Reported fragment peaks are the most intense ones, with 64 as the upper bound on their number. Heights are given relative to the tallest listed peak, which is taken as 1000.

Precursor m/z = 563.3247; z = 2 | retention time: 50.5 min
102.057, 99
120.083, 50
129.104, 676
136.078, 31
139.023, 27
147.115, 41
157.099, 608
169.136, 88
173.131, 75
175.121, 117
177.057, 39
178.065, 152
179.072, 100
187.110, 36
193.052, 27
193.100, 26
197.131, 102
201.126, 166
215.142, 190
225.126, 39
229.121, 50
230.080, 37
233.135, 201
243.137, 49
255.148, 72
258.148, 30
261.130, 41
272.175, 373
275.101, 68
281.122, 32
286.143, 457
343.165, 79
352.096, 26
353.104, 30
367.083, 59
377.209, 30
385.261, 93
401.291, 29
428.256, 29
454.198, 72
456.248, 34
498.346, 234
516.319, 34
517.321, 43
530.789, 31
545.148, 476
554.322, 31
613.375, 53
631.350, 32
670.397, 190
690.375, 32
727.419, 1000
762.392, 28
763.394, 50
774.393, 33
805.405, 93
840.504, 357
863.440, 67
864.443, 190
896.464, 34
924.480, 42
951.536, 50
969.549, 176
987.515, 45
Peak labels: 175.12 (y1 +R), 272.18 (y2 +P), 385.26 (y3 +I), 498.35 (y4 +L), 613.38 (y5 +D), 670.40 (y6 +G), 727.42 (y7 +G), 840.50 (y8 +I), 969.55 (y9 +E), 157.10 (b2 +GV), 286.14 (b3 +E), 456.25 (b5 +IG), 255.15 (y2-NH3), 951.54 (y9-H2O), 129.10 (a2), 258.15 (a3), 428.26 (a5), 554.32 (prec-H2O++), 201.13 (internal VE-CO), 215.14 (internal EI-CO), 225.13 (internal EI-H2O), 229.12 (internal VE), 230.08 (internal GGD), 243.14 (internal EI), 343.17 (internal IGGD), 102.06 (imm(E))
Shortlist:
- GVEIGGDLIPR (prob. 99%)
Chemical formula: C49H84N14O16; Theoretical neutral mass: 1124.6190 Da; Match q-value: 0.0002; Precursor neutral mass: 1124.635 Da; Residues whose order the peaks leave open: G1-V2
Likely interfering peptide: M(+15.99)ITMDDIIR, charge 2, m/z 562.28; its peaks: 261.13 (b2), 401.29 (y3), 516.32 (y4), 631.35 (y5), 762.39 (y6), 863.44 (y7)

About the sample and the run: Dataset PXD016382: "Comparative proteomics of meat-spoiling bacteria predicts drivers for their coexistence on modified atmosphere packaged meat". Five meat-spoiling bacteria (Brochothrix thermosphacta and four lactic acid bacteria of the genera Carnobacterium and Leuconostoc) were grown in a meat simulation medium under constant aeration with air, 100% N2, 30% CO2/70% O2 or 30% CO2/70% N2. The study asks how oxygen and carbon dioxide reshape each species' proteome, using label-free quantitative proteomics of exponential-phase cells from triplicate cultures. Sample conditions: material: bacterial cells; medium: meat simulation medium; time: exponential growth phase. enzyme=trypsin. Spectra were acquired by HCD fragmentation; the instrument was Q Exactive HF-X.